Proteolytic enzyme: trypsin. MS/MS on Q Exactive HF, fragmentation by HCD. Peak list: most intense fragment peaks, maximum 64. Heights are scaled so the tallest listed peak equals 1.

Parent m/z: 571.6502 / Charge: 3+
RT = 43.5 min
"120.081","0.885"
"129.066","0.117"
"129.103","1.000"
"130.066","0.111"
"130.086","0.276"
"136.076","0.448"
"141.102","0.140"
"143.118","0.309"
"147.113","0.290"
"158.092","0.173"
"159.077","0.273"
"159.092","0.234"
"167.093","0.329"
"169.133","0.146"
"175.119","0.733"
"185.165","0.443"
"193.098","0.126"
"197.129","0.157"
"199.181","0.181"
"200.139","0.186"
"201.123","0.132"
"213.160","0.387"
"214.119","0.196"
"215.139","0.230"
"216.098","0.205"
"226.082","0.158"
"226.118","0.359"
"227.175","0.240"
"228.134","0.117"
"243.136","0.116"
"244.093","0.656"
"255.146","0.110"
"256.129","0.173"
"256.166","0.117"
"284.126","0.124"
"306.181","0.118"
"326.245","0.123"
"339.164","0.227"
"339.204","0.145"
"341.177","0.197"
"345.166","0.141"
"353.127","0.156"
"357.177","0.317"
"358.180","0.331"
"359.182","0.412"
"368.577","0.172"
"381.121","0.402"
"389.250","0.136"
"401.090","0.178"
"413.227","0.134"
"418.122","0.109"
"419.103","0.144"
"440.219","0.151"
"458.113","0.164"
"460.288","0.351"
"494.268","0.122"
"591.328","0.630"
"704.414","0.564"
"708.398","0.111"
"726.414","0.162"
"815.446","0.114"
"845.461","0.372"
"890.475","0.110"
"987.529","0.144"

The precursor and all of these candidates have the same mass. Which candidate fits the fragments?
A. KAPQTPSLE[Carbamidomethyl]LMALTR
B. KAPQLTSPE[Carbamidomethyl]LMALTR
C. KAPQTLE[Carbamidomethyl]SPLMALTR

Select B (KAPQLTSPE[Carbamidomethyl]LMALTR).

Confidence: 90%
Marked peaks: 158.092 [y1-NH3], 175.119 [y1], 200.139 [b2], 339.204 [internal PQL], 389.250 [y3], 460.288 [y4], 494.268 [y8++], 591.328 [y5], 704.414 [y6], 708.398 [b7-H2O], 726.414 [b7], 890.475 [y7], 987.529 [y8]